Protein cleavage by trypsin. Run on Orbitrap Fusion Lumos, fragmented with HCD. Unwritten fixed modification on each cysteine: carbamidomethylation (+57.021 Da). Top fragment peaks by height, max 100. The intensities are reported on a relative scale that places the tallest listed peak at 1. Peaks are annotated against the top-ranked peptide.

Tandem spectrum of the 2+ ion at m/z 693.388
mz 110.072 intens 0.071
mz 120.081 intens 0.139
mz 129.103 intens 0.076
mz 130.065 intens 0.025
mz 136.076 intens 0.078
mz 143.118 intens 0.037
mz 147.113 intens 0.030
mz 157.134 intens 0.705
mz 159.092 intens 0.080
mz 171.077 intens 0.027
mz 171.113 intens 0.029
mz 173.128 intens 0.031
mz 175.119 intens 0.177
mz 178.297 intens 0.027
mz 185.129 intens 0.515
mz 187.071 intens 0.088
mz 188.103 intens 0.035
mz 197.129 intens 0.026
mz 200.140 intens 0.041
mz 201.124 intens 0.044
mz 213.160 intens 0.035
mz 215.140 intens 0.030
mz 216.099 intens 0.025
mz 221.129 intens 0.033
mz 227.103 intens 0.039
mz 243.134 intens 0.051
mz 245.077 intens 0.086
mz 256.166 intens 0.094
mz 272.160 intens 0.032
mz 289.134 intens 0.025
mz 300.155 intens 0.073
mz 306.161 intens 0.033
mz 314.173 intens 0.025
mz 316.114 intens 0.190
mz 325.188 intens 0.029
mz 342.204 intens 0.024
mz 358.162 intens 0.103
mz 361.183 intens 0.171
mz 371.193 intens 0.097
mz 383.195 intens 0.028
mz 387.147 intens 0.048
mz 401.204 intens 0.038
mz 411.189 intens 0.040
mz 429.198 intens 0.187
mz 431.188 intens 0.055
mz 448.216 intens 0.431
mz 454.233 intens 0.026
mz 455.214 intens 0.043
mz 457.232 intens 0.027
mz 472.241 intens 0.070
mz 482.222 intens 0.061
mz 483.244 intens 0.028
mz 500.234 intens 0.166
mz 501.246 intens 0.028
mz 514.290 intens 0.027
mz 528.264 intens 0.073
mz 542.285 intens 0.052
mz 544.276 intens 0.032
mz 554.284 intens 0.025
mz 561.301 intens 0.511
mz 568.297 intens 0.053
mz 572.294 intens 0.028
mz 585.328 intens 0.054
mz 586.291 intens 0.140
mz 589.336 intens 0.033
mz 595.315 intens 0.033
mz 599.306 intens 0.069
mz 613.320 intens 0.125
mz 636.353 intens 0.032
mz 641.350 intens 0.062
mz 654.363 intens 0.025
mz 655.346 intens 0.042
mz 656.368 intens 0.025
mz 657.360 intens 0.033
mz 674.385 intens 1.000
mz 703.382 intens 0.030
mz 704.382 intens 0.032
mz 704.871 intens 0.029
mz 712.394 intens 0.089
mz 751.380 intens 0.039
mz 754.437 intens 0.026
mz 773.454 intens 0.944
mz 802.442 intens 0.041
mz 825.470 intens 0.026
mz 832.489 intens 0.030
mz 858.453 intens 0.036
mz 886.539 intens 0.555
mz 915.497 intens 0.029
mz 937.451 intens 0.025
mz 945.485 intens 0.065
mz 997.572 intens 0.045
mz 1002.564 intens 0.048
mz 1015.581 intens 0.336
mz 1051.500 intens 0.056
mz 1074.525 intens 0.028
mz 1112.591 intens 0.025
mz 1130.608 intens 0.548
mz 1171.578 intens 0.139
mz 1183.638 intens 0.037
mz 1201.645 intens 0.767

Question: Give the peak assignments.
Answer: 175.119 y1 +R; 361.183 y3 +GE; 448.216 y4 +S; 561.301 y5 +L; 674.385 y6 +L; 773.454 y7 +V; 886.539 y8 +L; 1015.581 y9 +E; 1130.608 y10 +N(deam); 1201.645 y11 +A; 185.129 b2 +AL; 256.166 b3 +A; 371.193 b4 +N(deam); 500.234 b5 +E; 613.320 b6 +L; 712.394 b7 +V; 825.470 b8 +L; 431.188 y4-17; 544.276 y5-17; 656.368 y6-18; 657.360 y6-17; 997.572 y9-18; 1112.591 y10-18; 1183.638 y11-18; 482.222 b5-18; 595.315 b6-18; 157.134 a2; 472.241 a5; 585.328 a6; 173.128 internal LS-28; 187.071 internal AN(deam); 201.124 internal LS; 213.160 internal LV; 215.140 internal EL-28; 243.134 internal EL; 245.077 internal N(deam)E; 300.155 internal LAN(deam); 316.114 internal AN(deam)E; 342.204 internal ELV; 358.162 internal N(deam)EL; 429.198 internal LAN(deam)E; 457.232 internal N(deam)ELV

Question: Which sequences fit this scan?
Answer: ALAN(deam)ELVLLSGER (99%)